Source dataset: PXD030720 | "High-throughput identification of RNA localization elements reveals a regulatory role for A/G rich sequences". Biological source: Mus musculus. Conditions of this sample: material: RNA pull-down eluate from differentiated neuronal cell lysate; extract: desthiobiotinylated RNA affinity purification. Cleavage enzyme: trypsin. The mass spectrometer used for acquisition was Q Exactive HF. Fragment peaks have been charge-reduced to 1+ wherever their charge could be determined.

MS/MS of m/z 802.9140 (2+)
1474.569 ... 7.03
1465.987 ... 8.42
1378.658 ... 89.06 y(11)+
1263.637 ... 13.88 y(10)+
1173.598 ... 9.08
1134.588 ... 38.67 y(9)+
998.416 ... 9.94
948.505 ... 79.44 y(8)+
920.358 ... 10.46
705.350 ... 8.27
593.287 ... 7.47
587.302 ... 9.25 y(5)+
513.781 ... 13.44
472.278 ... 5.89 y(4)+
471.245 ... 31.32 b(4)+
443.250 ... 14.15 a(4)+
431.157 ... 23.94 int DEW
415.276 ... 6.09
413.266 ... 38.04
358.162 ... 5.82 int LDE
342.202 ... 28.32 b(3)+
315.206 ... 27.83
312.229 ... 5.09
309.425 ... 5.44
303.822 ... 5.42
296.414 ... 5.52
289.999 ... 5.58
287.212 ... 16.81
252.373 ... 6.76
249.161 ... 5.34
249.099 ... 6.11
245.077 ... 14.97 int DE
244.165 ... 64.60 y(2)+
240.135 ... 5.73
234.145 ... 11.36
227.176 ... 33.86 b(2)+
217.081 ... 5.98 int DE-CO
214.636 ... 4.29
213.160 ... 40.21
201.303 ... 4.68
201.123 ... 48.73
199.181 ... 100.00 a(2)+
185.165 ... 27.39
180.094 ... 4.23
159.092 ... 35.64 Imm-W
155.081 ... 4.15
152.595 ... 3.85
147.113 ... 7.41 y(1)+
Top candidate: LLDEWFTLDEVPK (high, 99%)
Modifications: none | Chemical formula: C76H113N15O23 | Calculated monoisotopic mass: 1603.8134 Da | Error: +0.0 ppm | Intensity explained: 62% | Cleavages seen: 8 of 12 | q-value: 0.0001 | Organism: Mus musculus | Order not shown by the fragments: F6-L8, E10-V11